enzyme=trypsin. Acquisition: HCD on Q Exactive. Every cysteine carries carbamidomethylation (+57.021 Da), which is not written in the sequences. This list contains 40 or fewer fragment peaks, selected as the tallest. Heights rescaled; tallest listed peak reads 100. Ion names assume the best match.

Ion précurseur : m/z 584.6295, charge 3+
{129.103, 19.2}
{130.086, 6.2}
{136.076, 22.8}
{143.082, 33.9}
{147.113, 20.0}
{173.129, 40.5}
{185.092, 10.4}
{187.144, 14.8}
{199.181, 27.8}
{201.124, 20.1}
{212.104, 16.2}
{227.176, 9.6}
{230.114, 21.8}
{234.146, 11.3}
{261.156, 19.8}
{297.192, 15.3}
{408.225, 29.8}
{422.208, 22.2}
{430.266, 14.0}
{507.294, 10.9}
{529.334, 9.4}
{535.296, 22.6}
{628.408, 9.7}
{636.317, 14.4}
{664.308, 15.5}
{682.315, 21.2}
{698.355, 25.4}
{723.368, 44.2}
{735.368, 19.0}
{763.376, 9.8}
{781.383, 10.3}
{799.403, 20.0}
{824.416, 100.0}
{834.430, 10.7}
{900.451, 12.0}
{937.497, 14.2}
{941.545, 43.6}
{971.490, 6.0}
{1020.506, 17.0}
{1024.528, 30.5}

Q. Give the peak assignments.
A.
ion	m/z
y1	147.11
y2	234.15
y4	422.21
y5	535.30
y6	698.36
y7	799.40
y8	900.45
y9	971.49
b6	682.32
b7	781.38
y1-H2O	129.10
y1-NH3	130.09
b6-H2O	664.31
b7-H2O	763.38
a2	187.14
Y immonium	136.08

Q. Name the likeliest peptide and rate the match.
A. LTHNDTVATTYLGMSK (99%)

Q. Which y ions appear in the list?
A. y1, y2, y4, y5, y6, y7, y8 and y9.